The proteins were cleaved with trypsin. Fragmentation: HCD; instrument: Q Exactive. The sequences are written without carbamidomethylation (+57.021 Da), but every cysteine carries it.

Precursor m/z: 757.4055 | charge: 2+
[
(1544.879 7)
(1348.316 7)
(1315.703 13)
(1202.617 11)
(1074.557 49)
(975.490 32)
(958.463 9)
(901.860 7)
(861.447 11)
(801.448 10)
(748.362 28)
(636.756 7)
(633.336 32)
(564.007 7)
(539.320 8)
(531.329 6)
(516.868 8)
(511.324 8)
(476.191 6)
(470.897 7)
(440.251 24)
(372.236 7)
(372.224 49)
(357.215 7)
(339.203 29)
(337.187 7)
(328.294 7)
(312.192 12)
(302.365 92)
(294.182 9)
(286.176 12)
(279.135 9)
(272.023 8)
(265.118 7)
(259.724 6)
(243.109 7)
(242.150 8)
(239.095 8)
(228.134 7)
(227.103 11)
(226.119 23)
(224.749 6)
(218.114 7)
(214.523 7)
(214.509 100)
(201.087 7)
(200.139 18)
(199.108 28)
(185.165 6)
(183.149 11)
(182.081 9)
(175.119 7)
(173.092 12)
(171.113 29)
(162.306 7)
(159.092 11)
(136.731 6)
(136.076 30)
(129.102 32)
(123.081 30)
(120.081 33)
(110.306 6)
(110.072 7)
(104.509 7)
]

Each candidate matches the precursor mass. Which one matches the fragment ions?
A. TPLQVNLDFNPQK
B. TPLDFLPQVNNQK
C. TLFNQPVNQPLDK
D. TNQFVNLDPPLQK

TPLQVNLDFNPQK, labeled A. Matching b and y ions: 12 for A, 4 for B, 0 for C and 0 for D.

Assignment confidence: very strong
Ions assigned: 372.224 = y3; 633.336 = y5; 748.362 = y6; 861.447 = y7; 975.490 = y8; 1074.557 = y9; 1202.617 = y10; 1315.703 = y11; 199.108 = b2; 312.192 = b3; 440.251 = b4; 539.320 = b5; 129.102 = y1-H2O; 958.463 = y8-NH3; 294.182 = b3-H2O; 171.113 = a2; 511.324 = a5; 339.203 = int PLQ; 120.081 = imm. F